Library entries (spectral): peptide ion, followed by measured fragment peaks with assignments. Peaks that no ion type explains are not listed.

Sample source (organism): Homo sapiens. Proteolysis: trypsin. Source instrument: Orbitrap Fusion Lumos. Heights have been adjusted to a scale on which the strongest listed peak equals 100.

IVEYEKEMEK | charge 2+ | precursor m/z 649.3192
129.102 [11.5] "y1-18"
130.086 [7.2] "y1-17"
136.075 [2.7] "Y immonium"
147.112 [12.6] "y1"
185.164 [95.4] "a2"
201.123 [6.2] "internal VE-28"
213.159 [41.3] "b2"
229.118 [8.4] "internal VE"
258.145 [7.4] "y2-18"
265.118 [4.8] "internal EY-28"
275.102 [2.0] "internal EY-18"
276.155 [5.2] "y2"
293.113 [4.2] "internal EY"
342.202 [12.0] "b3"
392.181 [1.8] "internal VEY"
407.196 [8.9] "y3"
422.156 [3.0] "internal EYE"
478.723 [9.1] "y7^2"
518.228 [7.8] "y4-18"
534.240 [20.8] "y8-18^2"
536.239 [12.9] "y4"
543.245 [16.9] "y8^2"
550.250 [5.0] "internal EYEK"
592.779 [29.5] "y9^2"
640.318 [2.0] "precursor-18^2"
640.813 [2.3] "precursor-17^2"
646.323 [2.0] "y5-18"
664.333 [19.5] "y5"
775.363 [4.2] "y6-18"
793.374 [22.5] "y6"
891.443 [4.8] "b7"
938.426 [2.8] "y7-18"
956.438 [50.3] "y7"
1022.482 [2.7] "b8"
1067.469 [22.0] "y8-18"
1085.479 [100.0] "y8"
1151.522 [2.9] "b9"
1184.547 [20.3] "y9"
Posterior probability: 99%